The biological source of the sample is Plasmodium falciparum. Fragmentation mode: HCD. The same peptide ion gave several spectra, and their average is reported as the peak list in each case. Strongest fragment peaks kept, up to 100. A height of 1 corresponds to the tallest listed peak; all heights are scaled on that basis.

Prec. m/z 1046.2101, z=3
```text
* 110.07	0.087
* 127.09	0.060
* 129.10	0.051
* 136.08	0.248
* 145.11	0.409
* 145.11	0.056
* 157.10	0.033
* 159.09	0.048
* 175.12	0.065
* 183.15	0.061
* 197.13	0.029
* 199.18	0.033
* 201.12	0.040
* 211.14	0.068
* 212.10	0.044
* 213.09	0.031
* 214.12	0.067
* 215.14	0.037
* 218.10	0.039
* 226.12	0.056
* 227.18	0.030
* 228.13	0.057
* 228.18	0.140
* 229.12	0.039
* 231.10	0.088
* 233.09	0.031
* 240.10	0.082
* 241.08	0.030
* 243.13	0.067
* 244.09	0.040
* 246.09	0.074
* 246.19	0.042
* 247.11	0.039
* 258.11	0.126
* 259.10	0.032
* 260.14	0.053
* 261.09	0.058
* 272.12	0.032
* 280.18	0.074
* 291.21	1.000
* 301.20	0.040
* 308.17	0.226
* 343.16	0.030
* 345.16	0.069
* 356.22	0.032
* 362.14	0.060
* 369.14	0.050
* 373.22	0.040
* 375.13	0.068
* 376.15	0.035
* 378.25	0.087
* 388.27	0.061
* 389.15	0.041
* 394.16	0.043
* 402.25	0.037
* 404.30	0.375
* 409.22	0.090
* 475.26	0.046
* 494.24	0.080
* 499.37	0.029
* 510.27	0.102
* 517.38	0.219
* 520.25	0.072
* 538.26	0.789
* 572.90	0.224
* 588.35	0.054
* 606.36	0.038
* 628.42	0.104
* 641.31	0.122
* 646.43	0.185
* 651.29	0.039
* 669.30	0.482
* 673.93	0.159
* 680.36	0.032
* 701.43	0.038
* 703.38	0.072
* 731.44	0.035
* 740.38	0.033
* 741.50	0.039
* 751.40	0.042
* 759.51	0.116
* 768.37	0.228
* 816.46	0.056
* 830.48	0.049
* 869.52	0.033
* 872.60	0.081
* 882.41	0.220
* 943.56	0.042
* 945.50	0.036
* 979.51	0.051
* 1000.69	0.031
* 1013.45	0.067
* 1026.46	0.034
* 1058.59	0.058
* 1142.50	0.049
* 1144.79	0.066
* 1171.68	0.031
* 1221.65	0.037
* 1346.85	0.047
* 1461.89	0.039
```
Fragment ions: 291.21 (y1), 538.26 (b3), 669.30 (b4), 145.11 (whole tag), 404.30 (y2), 136.08 (imm. Y), 768.37 (b5), 308.17 (b1), 572.90 (y7++), 882.41 (b6), 517.38 (y3), 646.43 (y4), 673.93 (y9++), 258.11 (int EQ), 641.31 (a4), 759.51 (y5), 628.42 (y4-H2O), 510.27 (a3), 409.22 (b2), 231.10 (int TE), 240.10 (int EQ-H2O), 872.60 (y6), 246.09 (int NM), 280.18 (a1), 520.25 (b3-H2O), 345.16 (int MVN), 375.13 (int NME), 243.13 (int IE), 1013.45 (b7), 214.12 (int VN), 1144.79 (y7), 362.14 (int TEM), 261.09 (int EM), 588.35 (int SDK[+144.1021]L), 1142.50 (b8), 1346.85 (y9), 475.26 (int SDK[+144.1021]), 389.15 (int MEQ), 201.12 (int LD-CO), 218.10 (int NM-CO), 1461.89 (y10), 229.12 (int LD), 651.29 (b4-H2O), 741.50 (y5-H2O), 215.14 (int IE-CO), 731.44 (y10++), 740.38 (a5), 869.52 (y12++), 199.18 (int LI-CO), 356.22 (int LIE), 213.09 (int TE-H2O), 233.09 (int EM-CO), 227.18 (int LI), 499.37 (y3-H2O)
Call: [+144.1021]-YTEMVNMEQEYLDSDK[+144.1021]LIELLK[+144.1021] (99%)
Mods: an iTRAQ 4-plex tag on the N-terminus, an iTRAQ 4-plex tag on K16 and an iTRAQ 4-plex tag on K22
Explained intensity: 76%
Bonds covered: 18 of 21
Order taken from the database: Q9-E10, Y11-L12, S14-D15